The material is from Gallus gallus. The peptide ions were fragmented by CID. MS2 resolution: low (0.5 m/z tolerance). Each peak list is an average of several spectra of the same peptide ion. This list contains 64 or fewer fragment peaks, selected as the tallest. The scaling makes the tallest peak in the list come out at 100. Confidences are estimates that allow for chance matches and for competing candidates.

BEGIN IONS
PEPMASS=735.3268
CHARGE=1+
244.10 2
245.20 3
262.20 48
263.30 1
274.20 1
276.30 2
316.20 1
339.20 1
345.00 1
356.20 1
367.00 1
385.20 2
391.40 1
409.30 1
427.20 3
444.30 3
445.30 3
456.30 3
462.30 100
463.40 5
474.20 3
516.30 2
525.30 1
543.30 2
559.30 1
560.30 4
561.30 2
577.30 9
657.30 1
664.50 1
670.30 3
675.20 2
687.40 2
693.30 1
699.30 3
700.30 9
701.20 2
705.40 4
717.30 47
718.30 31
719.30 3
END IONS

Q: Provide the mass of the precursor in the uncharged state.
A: Taking the proton mass 1.00728 off the m/z and then multiplying by 1 gives 734.320 Da.

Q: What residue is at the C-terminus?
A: R (arginine).

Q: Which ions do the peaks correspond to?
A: y4 (462.30), y2 (262.20), precursor-H2O (717.30), y5 (577.30), y4 isotope (463.40), b5-H2O (456.30), b6-H2O (543.30)

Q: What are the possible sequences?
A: ASDAESR
P(correct): 0.99
Runners-up: none

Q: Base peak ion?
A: You are looking at y4 at m/z 462.30, which corresponds to the last 4 residues (AESR), charge 1+.

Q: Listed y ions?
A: y2, y4 and y5.

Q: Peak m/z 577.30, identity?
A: The identity of the m/z 577.30 peak is y5: the last 5 residues (DAESR), charge 1+.